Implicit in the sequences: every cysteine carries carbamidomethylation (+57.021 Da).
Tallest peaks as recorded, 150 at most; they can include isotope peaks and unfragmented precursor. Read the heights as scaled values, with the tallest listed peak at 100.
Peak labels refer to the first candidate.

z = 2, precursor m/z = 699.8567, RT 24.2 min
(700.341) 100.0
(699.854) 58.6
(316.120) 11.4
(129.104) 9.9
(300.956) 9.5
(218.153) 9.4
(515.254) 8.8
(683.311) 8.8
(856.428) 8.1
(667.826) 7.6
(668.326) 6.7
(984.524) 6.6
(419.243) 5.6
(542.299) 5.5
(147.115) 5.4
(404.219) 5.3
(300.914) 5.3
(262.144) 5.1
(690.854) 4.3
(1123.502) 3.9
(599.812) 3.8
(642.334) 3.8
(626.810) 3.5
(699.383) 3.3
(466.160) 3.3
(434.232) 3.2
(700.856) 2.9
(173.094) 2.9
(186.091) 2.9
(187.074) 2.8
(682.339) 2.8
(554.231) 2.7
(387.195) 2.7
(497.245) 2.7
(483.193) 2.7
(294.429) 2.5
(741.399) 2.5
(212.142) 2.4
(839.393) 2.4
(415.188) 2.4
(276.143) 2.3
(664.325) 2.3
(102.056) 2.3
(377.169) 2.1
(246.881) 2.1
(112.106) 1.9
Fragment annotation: 102.056 is Imm-E, 129.104 is y1-H2O, 147.115 is y1, 173.094 is a2, 218.153 is y2, 316.120 is b3, 387.195 is a4, 415.188 is b4, 434.232 is y4, 542.299 is y10(2+), 599.812 is y11(2+), 626.810 is b12(2+), 642.334 is y6, 690.854 is prec-H2O(2+), 699.854 is prec(2+), 741.399 is y7, 839.393 is y8-NH3, 856.428 is y8, 984.524 is y9
Peptide call: AEDVKDVAHSEAK
Match probability: 99%
Monoisotopic mass: 1397.6787 Da
Precursor mass error: +14.4 ppm
Cleavages seen: 9 of 12
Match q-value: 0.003
Order not shown by the fragments: A1-E2, A8-H9, S10-E11

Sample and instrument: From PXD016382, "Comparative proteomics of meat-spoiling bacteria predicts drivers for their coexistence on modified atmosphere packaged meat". Experimental condition: material: bacterial cells; medium: meat simulation medium; time: exponential growth phase. The enzyme used for digestion was trypsin. How were the spectra acquired? On Q Exactive HF-X, using HCD.